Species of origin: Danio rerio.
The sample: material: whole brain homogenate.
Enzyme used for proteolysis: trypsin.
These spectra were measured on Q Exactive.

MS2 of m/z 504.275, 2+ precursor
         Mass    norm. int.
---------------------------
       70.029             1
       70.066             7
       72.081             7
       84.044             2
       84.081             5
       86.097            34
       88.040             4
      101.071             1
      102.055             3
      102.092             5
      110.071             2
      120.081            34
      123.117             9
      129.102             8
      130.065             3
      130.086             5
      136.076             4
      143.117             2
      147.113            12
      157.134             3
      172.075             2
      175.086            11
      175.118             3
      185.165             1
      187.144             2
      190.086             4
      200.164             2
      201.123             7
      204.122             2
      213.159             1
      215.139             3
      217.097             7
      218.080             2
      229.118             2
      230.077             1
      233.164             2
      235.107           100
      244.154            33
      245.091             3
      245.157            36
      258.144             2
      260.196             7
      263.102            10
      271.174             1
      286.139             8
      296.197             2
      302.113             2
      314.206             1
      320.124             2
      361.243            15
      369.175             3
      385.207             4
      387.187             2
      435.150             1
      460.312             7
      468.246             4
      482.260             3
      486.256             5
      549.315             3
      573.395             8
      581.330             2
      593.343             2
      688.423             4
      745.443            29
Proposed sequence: DFGDIVTLK [99%]
Modifications: none; Elemental formula: C46H74N10O15; Theoretical neutral mass: 1006.5335 Da; Share of listed intensity explained: 65%; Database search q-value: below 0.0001; Protein match: Mimecan (ogna, Q5BLC1); Species: Danio rerio; Measured neutral mass: 1006.535 Da
Ion assignments:
| m/z | ion |
|---|---|
| 72.081 | imm. V |
| 84.081 | imm. K-17 |
| 86.097 | imm. L/I |
| 88.040 | a1 |
| 120.081 | imm. F |
| 129.102 | y1-18 |
| 130.086 | y1-17 |
| 147.113 | y1 |
| 185.165 | internal-IV-28 |
| 187.144 | internal-TL-28 |
| 201.123 | internal-VT |
| 213.159 | internal-IV |
| 215.139 | internal-TL |
| 229.118 | internal-DI |
| 235.107 | a2 |
| 245.091 | b2-18 |
| 260.196 | y2 |
| 263.102 | b2 |
| 286.139 | internal-GDI |
| 296.197 | internal-IVT-18 |
| 302.113 | b3-18 |
| 314.206 | internal-IVT |
| 320.124 | b3 |
| 361.243 | y3 |
| 385.207 | internal-GDIV |
| 435.150 | b4 |
| 460.312 | y4 |
| 573.395 | y5 |
| 688.423 | y6 |
| 745.443 | y7 |